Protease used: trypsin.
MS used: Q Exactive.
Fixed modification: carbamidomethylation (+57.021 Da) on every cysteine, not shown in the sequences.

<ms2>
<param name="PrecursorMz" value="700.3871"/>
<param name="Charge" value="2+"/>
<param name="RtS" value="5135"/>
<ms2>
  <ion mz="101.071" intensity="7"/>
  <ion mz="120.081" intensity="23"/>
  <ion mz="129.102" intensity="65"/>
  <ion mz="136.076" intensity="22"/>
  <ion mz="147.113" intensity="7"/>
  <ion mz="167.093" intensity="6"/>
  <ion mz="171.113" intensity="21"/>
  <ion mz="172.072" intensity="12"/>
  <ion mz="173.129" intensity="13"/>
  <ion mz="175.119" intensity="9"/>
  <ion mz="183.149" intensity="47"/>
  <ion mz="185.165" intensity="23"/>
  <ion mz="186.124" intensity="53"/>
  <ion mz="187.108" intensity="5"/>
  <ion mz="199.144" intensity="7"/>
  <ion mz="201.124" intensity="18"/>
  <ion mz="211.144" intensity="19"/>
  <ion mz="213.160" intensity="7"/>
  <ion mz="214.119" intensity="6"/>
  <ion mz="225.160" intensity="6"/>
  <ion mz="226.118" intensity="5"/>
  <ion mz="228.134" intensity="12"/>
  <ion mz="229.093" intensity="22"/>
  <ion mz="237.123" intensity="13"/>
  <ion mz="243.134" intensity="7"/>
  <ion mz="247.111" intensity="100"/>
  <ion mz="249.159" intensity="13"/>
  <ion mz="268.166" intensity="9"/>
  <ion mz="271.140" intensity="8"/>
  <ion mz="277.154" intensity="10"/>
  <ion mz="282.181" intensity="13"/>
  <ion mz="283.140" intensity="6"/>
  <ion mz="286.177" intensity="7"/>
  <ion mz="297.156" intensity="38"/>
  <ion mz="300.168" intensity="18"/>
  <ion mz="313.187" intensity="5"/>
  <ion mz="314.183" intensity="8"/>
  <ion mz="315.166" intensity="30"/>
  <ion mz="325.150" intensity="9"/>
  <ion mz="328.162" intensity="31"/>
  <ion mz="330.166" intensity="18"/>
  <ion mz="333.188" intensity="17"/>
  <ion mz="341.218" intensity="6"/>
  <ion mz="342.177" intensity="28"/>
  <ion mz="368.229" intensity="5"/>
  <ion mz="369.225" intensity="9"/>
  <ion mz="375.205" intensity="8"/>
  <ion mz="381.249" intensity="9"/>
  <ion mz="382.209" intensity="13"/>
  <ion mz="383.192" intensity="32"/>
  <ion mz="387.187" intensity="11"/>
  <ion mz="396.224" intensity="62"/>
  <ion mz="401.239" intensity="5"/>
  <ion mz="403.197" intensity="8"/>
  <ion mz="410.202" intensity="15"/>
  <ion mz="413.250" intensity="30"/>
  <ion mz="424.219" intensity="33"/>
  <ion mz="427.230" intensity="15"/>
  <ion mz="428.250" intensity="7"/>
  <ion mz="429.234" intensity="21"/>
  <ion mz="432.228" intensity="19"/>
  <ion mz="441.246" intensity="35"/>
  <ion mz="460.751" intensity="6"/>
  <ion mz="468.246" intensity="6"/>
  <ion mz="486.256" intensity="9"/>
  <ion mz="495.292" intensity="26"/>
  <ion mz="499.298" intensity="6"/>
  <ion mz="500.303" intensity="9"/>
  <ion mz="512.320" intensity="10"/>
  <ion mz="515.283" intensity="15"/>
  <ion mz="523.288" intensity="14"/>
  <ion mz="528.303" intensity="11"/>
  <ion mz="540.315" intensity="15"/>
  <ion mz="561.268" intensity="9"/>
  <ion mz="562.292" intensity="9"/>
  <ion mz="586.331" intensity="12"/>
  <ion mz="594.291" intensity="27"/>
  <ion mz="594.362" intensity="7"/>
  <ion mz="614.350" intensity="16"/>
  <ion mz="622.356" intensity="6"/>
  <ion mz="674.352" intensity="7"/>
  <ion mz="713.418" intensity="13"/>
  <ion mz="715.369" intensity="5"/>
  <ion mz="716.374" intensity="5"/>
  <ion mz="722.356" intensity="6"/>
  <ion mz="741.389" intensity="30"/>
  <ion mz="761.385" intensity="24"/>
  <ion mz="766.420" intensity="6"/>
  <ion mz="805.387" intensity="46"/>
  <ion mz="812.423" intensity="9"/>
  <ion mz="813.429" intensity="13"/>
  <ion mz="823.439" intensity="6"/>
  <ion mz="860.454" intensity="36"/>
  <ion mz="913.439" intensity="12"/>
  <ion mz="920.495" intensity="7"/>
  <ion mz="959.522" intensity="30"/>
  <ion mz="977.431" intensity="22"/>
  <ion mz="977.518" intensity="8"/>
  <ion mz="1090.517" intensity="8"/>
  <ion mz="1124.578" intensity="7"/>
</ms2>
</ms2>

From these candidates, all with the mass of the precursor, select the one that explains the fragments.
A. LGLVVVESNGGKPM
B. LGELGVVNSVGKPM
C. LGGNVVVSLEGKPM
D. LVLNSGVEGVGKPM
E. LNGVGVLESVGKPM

Answer: C
Ion types: b and y; matched: 4 for A, 4 for B, 13 for C, 4 for D and 8 for E.

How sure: 99%
Fragment assignments:
| m/z | ion |
|---|---|
| 247.11 | y(2)+ |
| 297.16 | internal-EGK-H2O |
| 860.45 | y(8)+ |
| 441.25 | b(5)+ |
| 424.22 | b(5)-NH3+ |
| 328.16 | internal-GGNV |
| 959.52 | y(9)+ |
| 315.17 | internal-EGK |
| 413.25 | a(5)+ |
| 342.18 | b(4)+ |
| 761.39 | y(7)+ |
| 229.09 | internal-GGN |
| 171.11 | b(2)+ |
| 429.23 | internal-VSLE |
| 432.23 | y(4)+ |
| 330.17 | internal-SLE |
| 540.32 | b(6)+ |
| 523.29 | b(6)-NH3+ |
| 228.13 | b(3)+ |
| 387.19 | internal-SLEG |
| 512.32 | a(6)+ |
| 325.15 | b(4)-NH3+ |
| 561.27 | y(5)+ |
| 268.17 | internal-VVS-H2O |
| 375.21 | y(3)+ |
| 271.14 | internal-GNV |
| 314.18 | a(4)+ |
| 674.35 | y(6)+ |
| 286.18 | internal-VVS |
| 428.25 | internal-LEGK |
| 622.36 | b(7)-NH3+ |
| 313.19 | internal-NVV |